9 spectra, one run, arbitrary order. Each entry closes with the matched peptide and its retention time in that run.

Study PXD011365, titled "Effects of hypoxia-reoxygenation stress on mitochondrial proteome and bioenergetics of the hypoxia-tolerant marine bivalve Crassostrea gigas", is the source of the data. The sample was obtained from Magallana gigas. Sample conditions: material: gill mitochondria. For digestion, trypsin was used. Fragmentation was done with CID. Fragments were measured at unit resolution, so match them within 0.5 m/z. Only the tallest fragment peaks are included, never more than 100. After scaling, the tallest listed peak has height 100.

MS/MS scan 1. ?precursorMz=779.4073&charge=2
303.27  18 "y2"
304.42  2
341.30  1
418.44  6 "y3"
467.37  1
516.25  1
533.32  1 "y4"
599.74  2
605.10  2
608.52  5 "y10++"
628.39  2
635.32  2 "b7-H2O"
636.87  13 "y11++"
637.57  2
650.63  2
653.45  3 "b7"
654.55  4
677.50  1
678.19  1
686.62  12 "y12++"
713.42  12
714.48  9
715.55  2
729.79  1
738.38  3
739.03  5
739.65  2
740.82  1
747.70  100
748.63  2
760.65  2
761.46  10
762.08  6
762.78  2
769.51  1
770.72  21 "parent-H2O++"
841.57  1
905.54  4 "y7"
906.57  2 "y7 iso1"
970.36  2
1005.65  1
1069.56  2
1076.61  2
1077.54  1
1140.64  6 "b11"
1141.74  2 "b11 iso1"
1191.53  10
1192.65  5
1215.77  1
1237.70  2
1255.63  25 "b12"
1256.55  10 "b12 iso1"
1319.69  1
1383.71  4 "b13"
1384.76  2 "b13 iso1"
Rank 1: SVVGPNVKPM(ox)DDKR - 0.99
RT: 16.0 min

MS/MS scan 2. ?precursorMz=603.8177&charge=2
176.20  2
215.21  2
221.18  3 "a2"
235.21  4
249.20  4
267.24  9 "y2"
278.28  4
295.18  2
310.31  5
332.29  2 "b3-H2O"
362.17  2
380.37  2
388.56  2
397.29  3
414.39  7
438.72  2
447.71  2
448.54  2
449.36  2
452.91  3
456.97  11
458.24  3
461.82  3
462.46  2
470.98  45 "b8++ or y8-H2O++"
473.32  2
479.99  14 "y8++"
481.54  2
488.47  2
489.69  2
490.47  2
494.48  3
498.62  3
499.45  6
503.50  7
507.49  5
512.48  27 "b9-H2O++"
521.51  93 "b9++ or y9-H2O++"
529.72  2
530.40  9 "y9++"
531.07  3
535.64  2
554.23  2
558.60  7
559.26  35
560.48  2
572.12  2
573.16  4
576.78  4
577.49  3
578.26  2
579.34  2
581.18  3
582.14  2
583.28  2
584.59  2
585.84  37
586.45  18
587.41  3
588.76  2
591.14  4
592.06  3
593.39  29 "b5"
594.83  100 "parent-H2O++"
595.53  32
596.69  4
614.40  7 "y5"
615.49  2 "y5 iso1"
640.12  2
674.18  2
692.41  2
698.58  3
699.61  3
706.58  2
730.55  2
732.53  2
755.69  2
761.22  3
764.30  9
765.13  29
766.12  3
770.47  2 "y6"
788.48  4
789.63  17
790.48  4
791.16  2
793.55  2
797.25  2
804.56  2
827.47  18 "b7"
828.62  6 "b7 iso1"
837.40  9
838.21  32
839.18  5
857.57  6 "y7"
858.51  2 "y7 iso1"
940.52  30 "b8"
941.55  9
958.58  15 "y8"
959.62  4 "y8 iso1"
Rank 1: FTTSRPHLTF - 0.99
RT: 40.1 min

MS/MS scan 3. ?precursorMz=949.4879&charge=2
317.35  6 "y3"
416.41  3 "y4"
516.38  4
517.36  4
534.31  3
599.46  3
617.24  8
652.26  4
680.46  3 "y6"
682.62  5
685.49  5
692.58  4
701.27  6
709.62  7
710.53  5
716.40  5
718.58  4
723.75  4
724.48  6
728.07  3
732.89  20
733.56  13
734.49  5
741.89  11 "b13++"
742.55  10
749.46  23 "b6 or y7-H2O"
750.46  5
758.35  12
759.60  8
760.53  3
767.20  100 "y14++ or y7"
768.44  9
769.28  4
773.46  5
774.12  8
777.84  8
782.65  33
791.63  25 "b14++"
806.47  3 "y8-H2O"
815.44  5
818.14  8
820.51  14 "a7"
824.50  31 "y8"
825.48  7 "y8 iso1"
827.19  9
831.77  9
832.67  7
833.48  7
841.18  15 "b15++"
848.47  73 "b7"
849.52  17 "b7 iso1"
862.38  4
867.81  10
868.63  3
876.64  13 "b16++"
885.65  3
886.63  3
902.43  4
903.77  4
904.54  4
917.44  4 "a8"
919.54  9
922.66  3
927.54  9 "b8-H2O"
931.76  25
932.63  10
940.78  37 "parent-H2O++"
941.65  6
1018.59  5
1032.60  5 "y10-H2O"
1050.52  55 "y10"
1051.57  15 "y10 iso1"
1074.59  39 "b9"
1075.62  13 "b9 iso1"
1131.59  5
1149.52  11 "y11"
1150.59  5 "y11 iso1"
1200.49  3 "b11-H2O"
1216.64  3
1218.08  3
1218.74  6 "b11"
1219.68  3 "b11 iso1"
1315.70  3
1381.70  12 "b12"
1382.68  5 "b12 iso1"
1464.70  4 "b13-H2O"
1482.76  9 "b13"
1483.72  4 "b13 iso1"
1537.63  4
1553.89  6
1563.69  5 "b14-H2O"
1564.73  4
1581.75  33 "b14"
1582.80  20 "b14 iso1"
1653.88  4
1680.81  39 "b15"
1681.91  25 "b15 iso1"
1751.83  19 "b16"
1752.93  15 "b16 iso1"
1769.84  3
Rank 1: YSDLNRVPEGSYTVVAK - 0.99
RT: 42.1 min

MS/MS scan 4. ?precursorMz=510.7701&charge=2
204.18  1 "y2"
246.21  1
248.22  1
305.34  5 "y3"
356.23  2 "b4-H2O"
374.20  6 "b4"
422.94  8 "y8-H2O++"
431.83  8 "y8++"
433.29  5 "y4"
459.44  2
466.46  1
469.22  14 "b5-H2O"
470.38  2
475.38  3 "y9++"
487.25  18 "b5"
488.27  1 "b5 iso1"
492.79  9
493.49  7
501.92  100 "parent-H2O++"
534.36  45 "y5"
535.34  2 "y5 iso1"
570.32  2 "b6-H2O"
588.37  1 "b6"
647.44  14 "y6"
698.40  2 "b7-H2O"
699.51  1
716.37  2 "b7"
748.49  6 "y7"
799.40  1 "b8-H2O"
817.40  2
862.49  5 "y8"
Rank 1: ASNTITQTGK - 0.99
RT: 7.1 min

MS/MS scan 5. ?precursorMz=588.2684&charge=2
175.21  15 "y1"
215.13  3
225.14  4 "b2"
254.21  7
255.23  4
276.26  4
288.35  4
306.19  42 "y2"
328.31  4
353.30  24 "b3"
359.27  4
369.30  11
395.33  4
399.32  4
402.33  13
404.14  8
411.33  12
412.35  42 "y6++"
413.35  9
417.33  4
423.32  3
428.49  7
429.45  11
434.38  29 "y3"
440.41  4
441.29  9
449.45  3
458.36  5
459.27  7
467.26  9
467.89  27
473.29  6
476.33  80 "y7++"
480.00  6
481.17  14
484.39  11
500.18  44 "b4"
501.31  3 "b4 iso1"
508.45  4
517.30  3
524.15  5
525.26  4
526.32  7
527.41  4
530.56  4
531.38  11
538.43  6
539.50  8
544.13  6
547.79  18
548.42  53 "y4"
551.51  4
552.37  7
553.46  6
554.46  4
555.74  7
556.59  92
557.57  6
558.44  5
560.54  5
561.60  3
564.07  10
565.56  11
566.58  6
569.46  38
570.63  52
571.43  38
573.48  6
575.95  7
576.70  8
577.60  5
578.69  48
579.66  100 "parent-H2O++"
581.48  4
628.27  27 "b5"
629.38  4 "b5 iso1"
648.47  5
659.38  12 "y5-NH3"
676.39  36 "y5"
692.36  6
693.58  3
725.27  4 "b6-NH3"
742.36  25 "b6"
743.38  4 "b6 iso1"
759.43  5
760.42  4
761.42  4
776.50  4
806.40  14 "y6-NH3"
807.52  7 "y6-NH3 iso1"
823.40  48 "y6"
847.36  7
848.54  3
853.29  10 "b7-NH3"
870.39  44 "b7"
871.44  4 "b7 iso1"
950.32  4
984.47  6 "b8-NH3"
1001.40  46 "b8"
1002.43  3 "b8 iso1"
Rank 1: (pyro)-QIQM(ox)QNQMR - 0.99
RT: 26.8 min

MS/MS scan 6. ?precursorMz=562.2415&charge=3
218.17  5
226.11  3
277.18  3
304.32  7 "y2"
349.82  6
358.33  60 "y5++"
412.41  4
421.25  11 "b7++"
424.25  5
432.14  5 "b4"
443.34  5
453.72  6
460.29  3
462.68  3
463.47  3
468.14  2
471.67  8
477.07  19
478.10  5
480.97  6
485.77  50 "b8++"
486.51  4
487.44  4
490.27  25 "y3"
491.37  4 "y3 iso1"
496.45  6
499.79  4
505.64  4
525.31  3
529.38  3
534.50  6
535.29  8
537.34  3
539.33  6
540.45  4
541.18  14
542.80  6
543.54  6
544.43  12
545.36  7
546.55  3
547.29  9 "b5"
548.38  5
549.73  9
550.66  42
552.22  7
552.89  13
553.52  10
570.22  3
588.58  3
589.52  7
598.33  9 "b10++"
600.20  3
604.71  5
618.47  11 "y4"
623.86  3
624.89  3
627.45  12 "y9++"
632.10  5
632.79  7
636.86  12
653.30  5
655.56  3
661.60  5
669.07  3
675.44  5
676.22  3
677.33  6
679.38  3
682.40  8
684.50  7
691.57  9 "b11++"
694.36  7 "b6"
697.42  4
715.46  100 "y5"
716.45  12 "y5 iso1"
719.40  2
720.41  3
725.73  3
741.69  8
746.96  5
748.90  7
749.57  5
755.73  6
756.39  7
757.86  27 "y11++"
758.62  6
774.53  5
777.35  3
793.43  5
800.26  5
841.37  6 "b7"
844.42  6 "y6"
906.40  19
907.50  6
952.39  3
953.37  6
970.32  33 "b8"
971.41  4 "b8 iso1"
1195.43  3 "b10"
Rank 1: VAFNDM(ox)M(ox)EPQWER - 0.99
RT: 46.2 min

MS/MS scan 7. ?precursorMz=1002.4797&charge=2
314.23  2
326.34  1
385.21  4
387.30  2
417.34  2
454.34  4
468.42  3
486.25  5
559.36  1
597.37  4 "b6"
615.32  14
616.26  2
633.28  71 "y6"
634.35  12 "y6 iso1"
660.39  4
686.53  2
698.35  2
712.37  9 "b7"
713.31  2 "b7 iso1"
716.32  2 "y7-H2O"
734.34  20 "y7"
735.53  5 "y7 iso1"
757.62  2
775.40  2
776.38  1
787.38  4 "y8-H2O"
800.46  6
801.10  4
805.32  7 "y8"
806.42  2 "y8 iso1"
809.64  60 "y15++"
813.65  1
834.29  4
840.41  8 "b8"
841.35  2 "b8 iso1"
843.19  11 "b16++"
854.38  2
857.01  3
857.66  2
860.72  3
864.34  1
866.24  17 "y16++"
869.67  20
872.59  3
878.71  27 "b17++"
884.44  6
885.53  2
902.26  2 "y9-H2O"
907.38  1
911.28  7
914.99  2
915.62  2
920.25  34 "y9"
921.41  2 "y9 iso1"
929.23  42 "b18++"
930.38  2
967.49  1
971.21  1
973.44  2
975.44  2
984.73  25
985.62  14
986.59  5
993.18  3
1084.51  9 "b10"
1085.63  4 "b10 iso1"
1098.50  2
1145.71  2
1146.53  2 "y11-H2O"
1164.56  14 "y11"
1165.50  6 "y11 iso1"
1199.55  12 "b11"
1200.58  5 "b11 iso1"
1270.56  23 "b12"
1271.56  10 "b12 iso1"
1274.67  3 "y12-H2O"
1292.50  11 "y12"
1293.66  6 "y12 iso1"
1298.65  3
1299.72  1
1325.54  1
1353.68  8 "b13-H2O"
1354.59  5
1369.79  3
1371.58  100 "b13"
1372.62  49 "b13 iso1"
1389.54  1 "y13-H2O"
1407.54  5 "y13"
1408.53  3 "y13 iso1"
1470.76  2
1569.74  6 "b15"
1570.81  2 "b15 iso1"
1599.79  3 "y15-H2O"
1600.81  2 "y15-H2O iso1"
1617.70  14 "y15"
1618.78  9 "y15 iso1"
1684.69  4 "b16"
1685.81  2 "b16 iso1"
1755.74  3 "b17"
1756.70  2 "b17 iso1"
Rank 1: SGELPLDKPFDATPTDATE - 0.99
RT: 59.5 min

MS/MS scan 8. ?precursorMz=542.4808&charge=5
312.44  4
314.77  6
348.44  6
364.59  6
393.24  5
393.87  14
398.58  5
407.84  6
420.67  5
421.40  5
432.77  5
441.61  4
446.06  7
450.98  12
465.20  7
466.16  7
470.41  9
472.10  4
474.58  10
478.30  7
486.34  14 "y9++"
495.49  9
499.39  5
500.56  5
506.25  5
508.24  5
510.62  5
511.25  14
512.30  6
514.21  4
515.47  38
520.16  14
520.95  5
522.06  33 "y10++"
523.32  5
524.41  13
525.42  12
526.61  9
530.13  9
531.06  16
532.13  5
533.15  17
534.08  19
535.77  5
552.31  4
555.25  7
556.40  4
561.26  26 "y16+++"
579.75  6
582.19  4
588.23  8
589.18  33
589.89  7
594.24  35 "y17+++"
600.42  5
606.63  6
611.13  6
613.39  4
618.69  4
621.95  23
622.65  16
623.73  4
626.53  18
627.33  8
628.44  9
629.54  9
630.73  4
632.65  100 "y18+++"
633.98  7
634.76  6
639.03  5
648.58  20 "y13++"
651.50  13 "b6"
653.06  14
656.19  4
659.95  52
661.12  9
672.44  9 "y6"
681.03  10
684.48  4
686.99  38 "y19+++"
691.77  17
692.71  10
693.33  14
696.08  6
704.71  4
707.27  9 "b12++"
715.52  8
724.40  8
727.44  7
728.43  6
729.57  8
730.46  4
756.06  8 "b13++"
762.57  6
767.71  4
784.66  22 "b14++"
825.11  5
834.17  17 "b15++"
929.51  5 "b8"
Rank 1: VTHLSLYDVM(ox)HTPGVAADLSHISTK - 0.99
RT: 57.0 min

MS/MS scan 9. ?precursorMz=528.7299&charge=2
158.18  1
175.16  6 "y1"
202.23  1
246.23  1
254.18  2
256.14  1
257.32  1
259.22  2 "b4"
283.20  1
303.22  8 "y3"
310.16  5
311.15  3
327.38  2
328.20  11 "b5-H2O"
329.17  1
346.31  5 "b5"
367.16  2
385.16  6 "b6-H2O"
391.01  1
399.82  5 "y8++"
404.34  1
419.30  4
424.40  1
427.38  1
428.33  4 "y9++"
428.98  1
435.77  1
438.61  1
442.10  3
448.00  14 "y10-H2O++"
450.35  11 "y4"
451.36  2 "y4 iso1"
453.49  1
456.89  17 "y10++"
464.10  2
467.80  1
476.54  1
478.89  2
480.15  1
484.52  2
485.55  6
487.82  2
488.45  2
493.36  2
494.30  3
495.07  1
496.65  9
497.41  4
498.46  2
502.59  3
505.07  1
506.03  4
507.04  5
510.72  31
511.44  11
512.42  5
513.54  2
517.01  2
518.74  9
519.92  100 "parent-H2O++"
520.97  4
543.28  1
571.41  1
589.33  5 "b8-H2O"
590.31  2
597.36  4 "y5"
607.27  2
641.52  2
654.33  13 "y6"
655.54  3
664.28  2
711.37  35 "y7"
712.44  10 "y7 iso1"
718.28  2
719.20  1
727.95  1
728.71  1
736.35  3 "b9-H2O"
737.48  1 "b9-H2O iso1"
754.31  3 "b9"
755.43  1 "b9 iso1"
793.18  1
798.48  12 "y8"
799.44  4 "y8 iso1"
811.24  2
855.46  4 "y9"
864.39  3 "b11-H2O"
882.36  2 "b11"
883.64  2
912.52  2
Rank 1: SGGGSGGM(ox)FGAR - 0.99
RT: 10.4 min